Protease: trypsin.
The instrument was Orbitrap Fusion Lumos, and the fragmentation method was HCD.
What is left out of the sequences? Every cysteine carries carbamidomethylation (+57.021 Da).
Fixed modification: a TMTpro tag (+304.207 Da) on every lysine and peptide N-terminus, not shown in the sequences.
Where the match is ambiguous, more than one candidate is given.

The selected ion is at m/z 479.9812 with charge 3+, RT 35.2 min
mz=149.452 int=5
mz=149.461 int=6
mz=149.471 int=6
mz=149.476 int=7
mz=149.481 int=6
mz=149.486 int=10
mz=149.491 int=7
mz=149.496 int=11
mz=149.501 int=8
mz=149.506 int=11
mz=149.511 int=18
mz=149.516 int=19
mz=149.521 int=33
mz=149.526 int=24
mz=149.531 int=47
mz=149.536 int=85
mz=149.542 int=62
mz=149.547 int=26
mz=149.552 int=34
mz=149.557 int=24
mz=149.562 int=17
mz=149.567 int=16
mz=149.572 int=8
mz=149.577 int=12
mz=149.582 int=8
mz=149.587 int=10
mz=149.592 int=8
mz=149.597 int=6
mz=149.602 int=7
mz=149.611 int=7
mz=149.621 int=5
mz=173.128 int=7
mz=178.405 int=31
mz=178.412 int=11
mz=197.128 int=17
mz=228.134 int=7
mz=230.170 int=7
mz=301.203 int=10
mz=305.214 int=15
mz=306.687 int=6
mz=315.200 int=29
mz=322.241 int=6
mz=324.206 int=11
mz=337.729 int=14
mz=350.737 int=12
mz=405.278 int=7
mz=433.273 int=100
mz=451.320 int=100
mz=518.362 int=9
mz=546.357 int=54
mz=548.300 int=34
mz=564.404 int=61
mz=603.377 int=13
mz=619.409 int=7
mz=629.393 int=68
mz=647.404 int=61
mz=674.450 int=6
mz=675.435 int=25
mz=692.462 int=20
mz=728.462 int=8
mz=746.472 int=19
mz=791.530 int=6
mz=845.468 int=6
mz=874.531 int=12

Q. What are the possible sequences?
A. QLTVQLK
Reliability: 99%

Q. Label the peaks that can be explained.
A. 228.134 -> internal VQ, 305.214 -> intact tag, 405.278 -> a1, 433.273 -> b1, 451.320 -> y1, 518.362 -> a2, 546.357 -> b2, 564.404 -> y2, 619.409 -> a3, 629.393 -> b3-H2O, 647.404 -> b3, 674.450 -> y3-H2O, 675.435 -> y3-NH3, 692.462 -> y3, 728.462 -> b4-H2O, 746.472 -> b4, 791.530 -> y4, 874.531 -> b5